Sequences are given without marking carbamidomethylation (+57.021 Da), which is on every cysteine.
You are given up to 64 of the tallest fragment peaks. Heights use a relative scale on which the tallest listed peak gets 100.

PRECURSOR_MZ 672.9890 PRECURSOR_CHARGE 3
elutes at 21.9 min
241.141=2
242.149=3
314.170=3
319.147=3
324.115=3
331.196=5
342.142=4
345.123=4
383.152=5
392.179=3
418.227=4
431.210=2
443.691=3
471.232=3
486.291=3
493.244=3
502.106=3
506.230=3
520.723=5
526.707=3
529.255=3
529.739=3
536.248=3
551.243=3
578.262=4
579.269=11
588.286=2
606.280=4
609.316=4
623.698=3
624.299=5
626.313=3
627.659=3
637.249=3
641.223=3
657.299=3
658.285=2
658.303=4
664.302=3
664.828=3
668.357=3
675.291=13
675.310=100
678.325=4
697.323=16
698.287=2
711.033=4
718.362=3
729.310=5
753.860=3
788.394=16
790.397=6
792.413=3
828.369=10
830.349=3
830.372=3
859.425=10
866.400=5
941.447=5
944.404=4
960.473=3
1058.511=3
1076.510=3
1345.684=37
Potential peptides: {"AVNPEWMIDTALPCSPSK at M+1": "90%"}
PTMs: only the fixed ones | Formula: C88H138N22O28S2 | Theoretical neutral mass: 2014.9492 Da | Intensity explained: 54% | Order taken from the database: A1-N3, P4-W6, P16-K18
Fragment assignments: 331.196 is y3; 418.227 is y4; 578.262 is y5; 675.310 is y6; 788.394 is y7; 859.425 is y8; 960.473 is y9; 866.400 is y15(2+); 697.323 is b6; 828.369 is b7; 941.447 is b8; 314.170 is y3-NH3; 657.299 is y6-H2O; 658.285 is y6-NH3; 529.255 is y10-H2O(2+); 529.739 is y10-NH3(2+); 493.244 is b5-H2O; 345.123 is int. PCS; 431.210 is int. WMI; 579.269 is y5 iso1; 658.303 is y6-H2O iso1

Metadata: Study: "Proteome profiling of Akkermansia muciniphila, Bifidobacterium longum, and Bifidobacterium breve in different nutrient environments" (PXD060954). Taxon: Akkermansia muciniphila ATCC BAA-835. The sample: strain: ATCC BAA-835; treatment: monoculture; medium: BHI base medium; material: cell pellet; time: 24 h. Peptides were generated by digestion with trypsin. The instrument used was timsTOF Pro.